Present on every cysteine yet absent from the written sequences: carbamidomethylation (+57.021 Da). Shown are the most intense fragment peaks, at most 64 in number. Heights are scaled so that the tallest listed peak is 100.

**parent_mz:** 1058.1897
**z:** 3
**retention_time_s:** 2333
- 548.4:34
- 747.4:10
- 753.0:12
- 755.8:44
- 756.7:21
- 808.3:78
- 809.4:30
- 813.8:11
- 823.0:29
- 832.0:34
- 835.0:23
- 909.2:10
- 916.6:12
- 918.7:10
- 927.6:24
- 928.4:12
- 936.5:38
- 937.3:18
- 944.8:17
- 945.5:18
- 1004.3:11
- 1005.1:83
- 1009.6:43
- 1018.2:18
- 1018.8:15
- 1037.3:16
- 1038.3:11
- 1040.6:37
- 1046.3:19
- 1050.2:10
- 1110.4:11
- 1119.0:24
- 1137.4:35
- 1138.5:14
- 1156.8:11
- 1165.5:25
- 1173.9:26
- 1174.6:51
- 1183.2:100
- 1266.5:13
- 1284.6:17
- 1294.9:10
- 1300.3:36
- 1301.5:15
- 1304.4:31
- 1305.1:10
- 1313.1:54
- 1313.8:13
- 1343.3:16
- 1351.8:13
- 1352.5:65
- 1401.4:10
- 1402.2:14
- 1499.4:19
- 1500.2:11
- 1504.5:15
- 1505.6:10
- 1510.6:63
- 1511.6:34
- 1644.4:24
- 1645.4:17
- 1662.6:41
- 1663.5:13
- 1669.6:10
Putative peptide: EIKVPSSWQTQGYGTPIYSNQPYPFER
Match confidence: secure, 99%
Mods: none
Monoisotopic mass: 3171.5302 Da
Cleavages seen: 12 of 26
Source protein: beta-galactosidase (Amuc_0824, B2UQC2)
Protein's organism: Akkermansia muciniphila
Measured neutral mass: 3171.547 Da
Annotated peaks:
548.4  y4
753.0  b13(2+)
755.8  y12(2+)
808.3  y6
809.4  y6+i
823.0  b15-H2O(2+)
832.0  b15(2+)
835.0  y14(2+)
916.6  y15(2+)
927.6  b8
928.4  b8+i
936.5  y7
937.3  y7+i
944.8  y16(2+)
1018.8  b18(2+)
1119.0  b20(2+)
1137.4  y9
1173.9  b21-H2O(2+)
1183.2  b21(2+)
1266.5  b11-H2O
1284.6  b11
1300.3  y10
1301.5  y10+i
1313.1  b23(2+)
1352.5  y23(2+)
1401.4  y24(2+)
1504.5  b13
1505.6  b13+i
1510.6  y12
1511.6  y12+i
1662.6  b15
1663.5  b15+i

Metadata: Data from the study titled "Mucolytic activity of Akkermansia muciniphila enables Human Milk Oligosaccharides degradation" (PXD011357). Species of origin: Akkermansia muciniphila ATCC BAA-835. The sample: strain: Muc T (ATCC BAA-835); material: cells; genotype: wild type; medium: basal medium with 0.5% purified mucin; time: 15 h. Digestion: trypsin. Instrument: LTQ Orbitrap, CID. Low-resolution MS/MS; allow 0.5 m/z on fragment masses.